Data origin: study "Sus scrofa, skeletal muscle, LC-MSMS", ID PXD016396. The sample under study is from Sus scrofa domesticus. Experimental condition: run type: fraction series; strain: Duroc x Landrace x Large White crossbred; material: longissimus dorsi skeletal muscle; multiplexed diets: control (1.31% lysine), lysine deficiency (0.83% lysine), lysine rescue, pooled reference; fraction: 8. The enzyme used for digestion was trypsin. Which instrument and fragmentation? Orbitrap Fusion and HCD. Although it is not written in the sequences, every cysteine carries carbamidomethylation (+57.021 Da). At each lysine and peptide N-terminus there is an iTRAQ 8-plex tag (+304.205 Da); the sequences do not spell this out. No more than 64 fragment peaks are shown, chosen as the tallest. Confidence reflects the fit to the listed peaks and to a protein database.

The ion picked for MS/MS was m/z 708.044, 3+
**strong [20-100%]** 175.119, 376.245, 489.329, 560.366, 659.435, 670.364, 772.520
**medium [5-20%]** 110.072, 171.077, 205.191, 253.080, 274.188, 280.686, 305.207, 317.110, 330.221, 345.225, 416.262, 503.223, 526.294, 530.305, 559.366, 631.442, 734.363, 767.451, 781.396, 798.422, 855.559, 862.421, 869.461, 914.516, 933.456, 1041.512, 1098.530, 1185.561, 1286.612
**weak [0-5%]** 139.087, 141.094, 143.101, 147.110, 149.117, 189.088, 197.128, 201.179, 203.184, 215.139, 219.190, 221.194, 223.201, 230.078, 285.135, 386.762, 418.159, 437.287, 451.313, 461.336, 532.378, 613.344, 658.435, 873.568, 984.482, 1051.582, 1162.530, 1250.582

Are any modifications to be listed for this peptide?
Yes. Modification list: oxidation on M14.

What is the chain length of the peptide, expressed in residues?
Residues: 19.

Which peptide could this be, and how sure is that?
AIAVLTSGGDAQGM(ox)NAAVR (99%)

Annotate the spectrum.
171.077: TS-H2O internal; 175.119: y1; 189.088: TS internal; 197.128: LT-H2O internal; 215.139: LT internal; 230.078: GGD internal; 274.188: y2; 317.110: SGGD internal; 345.225: y3; 376.245: b1; 416.262: y4; 461.336: a2; 489.329: b2; 530.305: y5; 532.378: a3; 560.366: b3; 613.344: y6-CH4SO; 631.442: a4; 659.435: b4; 670.364: y7-CH4SO; 734.363: y7; 772.520: b5; 798.422: y8-CH4SO; 855.559: b6-H2O; 862.421: y8; 869.461: y9-CH4SO; 873.568: b6; 933.456: y9; 984.482: y10-CH4SO; 1041.512: y11-CH4SO; 1098.530: y12-CH4SO; 1162.530: y12; 1185.561: y13-CH4SO; 1286.612: y14-CH4SO

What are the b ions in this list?
b1, b2, b3, b4, b5 and b6.

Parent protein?
ATP-dependent 6-phosphofructokinase, muscle type (PFKM, Q2HYU2), residues 17 to 35; the same sequence is also encoded elsewhere (other genes: 2).